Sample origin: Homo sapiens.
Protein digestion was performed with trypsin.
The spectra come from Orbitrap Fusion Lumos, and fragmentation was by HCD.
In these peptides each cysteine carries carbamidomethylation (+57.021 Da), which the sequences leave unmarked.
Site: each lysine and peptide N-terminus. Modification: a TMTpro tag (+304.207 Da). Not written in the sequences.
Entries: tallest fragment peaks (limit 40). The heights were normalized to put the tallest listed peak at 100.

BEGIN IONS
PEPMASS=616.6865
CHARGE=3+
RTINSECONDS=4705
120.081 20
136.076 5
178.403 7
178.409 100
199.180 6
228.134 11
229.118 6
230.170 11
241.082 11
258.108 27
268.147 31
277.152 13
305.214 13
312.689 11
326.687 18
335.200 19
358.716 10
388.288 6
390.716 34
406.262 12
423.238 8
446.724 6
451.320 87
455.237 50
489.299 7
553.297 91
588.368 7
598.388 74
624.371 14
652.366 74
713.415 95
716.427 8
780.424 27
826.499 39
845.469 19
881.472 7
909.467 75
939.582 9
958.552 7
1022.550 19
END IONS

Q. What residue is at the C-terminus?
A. Lysine, i.e. K.

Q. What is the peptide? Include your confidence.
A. TM[Oxidation]VQELLDFK
Confidence in the match: very strong, 99%
Next best: none in contention

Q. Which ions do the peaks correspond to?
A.
713.415	y3
553.297	b2
451.320	y1
909.467	b5
652.366	b3
598.388	y2
826.499	y4
258.108	internal-QE
780.424	b4
120.081	F immonium
845.469	b5-CH4SO
1022.550	b6
624.371	a3
305.214	intact tag
406.262	b1
228.134	internal-VQ
939.582	y5
716.427	b4-CH4SO
958.552	b6-CH4SO
881.472	a5
489.299	b2-CH4SO
588.368	b3-CH4SO
229.118	internal-LD

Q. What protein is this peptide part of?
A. Cullin-4B (CUL4B, Q13620), residues 514 to 523.

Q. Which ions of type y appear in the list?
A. y1, y2, y3, y4 and y5.

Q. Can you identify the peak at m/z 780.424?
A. m/z 780.424 is due to b4, that is, the first 4 residues (TMVQ), charge 1+.